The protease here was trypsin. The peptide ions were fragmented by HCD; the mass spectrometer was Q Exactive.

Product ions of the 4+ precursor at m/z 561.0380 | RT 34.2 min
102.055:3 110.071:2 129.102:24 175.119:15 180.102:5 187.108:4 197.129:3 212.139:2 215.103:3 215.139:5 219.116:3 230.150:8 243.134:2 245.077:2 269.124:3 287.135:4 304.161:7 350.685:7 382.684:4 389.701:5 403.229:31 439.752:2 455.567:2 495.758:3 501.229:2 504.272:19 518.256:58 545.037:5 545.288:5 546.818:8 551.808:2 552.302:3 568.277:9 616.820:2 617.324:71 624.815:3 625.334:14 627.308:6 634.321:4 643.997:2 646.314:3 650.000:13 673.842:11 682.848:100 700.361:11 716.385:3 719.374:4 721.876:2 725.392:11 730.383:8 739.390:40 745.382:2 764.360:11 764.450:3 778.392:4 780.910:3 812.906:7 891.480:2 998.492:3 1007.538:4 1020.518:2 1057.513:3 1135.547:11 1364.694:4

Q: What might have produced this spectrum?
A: TKHRLQNEIEDLM(ox)VDVER 0.98

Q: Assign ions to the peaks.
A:
682.848 → b11++
617.324 → y5
518.256 → y4
739.390 → b12++
403.229 → y3
504.272 → b8++
175.119 → y1
625.334 → b10++
700.361 → y6-CH4SO
673.842 → b11-H2O++
764.360 → y6
730.383 → b12-H2O++
230.150 → b2
304.161 → y2
350.685 → y6-CH4SO++
812.906 → b13++
545.288 → precursor-CH4SO++++ isotope
545.037 → precursor-CH4SO++++
215.139 → int(EI-CO)
287.135 → y2-NH3
1007.538 → b8
1364.694 → b11
382.684 → y6++
187.108 → int(VD-CO)
764.450 → b6
215.103 → int(VD)
552.302 → b9-NH3++
102.055 → imm(E)
495.758 → b8-NH3++
1057.513 → y9-CH4SO
245.077 → int(ED)
110.071 → imm(H)
551.808 → b9-H2O++
501.229 → y4-NH3
243.134 → int(EI)
439.752 → b7++
455.567 → b11+++
212.139 → b2-H2O
616.820 → b10-NH3++

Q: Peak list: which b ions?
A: b2, b6, b7, b8, b10, b11, b12 and b13.